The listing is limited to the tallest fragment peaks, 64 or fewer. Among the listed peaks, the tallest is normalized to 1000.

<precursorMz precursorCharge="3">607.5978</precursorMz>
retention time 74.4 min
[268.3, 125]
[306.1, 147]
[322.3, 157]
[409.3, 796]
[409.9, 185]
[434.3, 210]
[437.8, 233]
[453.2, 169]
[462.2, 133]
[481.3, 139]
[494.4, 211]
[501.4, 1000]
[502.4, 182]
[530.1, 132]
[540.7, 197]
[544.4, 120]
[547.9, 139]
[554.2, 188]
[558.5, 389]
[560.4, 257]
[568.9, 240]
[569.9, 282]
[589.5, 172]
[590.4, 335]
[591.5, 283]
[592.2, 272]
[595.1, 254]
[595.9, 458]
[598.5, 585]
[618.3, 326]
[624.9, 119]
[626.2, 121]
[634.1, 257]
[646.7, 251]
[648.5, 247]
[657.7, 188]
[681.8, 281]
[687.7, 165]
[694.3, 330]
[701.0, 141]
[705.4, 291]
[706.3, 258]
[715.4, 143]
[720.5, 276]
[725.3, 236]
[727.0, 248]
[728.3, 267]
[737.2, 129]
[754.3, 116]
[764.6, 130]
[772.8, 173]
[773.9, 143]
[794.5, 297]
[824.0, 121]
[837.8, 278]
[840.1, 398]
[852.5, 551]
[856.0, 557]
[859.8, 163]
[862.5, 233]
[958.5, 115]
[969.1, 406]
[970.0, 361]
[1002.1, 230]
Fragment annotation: 852.5 = y7+, 558.5 = b9++, 618.3 = y5+, 705.4 = y6+, 837.8 = b14++, 728.3 = y12++, 547.9 = y9++, 481.3 = b4+
Rank 1: YMADMDELFSQVDEK, 0.99
PTMs: none | Chemical formula: C78H117N17O29S2 | Calculated mass: 1819.7645 Da | Share of listed intensity explained: 14% | Bonds covered: 7 of 14 | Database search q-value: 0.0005 | Organism: Homo sapiens

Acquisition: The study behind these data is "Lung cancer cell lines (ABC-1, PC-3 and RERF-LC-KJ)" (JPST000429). Origin (species): Homo sapiens. Conditions of this sample: strain: ABC-1; material: cells; health: lung adenocarcinoma. Enzymatic digestion was performed using trypsin. Measured on LTQ Orbitrap (CID). MS2 resolution: low (0.5 m/z tolerance).